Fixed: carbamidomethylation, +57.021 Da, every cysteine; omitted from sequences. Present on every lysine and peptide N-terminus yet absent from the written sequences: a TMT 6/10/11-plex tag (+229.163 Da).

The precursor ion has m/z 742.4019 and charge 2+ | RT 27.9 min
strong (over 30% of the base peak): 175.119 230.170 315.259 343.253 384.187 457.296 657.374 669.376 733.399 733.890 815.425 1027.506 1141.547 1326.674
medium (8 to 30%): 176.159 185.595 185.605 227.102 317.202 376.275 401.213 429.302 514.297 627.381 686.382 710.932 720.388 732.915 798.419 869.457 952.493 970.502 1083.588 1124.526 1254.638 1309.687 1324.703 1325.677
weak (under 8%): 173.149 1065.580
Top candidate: LNPDEATLPER
Estimated confidence: almost certain, 99%
PTMs: only the fixed ones | Precursor mass error: +0.8 ppm | Bond coverage: 8 of 10 | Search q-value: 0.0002 | From protein: Transketolase (DQK91_07705, A0A6P1ZH18) | Residues: 70-80 | Organism: Oceanidesulfovibrio marinus | Precursor neutral mass: 1482.789 Da
Fragment matches: whole tag at 230.170; y1 at 175.119; b1 at 343.253; b2 at 457.296; b4 at 669.376; y7 at 815.425; y3-NH3 at 384.187; y9 at 1027.506; y10 at 1141.547; a1 at 315.259; precursor-NH3²⁺ at 733.890; precursor-H2O²⁺ at 733.399; b8 at 1083.588; y3 at 401.213; y6 at 686.382; b5 at 798.419; b7 at 970.502; b7-H2O at 952.493; a2 at 429.302; b10 at 1309.687; int. PE at 227.102; b6 at 869.457; y10-NH3 at 1124.526; y4 at 514.297; b8-H2O at 1065.580

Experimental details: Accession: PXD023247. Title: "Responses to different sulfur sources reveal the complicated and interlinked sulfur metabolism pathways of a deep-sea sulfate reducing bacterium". The sample is from Oceanidesulfovibrio marinus. Protease for the digest: trypsin. Fragmentation: HCD; instrument: Q Exactive Plus.